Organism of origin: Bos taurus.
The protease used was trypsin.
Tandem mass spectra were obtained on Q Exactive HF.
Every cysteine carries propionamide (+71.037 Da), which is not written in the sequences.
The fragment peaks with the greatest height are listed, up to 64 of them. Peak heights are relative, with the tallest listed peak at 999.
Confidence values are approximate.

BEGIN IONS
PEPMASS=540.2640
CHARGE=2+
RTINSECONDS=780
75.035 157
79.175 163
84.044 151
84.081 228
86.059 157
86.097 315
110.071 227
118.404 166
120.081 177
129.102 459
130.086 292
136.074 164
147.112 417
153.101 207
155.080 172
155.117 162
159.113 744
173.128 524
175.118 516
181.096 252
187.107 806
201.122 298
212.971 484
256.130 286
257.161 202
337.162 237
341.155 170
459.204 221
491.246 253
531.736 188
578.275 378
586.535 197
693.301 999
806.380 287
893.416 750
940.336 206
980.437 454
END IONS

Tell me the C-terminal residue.
Lysine (K)

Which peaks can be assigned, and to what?
- 147.112: y1 +K
- 491.246: y4 +SEQ
- 578.275: y5 +S
- 693.301: y6 +D
- 806.380: y7 +I
- 893.416: y8 +S
- 187.107: b2 +VS
- 129.102: y1-H2O
- 130.086: y1-NH3
- 257.161: y2-H2O
- 256.130: b3-H2O
- 159.113: a2
- 173.128: internal SI-CO
- 201.122: internal SI
- 84.044: imm E-H2O
- 84.081: imm K-NH3
- 86.097: imm L/I

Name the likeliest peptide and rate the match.
VSSIDSSEQK
Confidence: firm

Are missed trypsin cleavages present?
The peptide contains none.

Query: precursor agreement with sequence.
With a calculated m/z of 540.2644, the error comes to -0.7 ppm.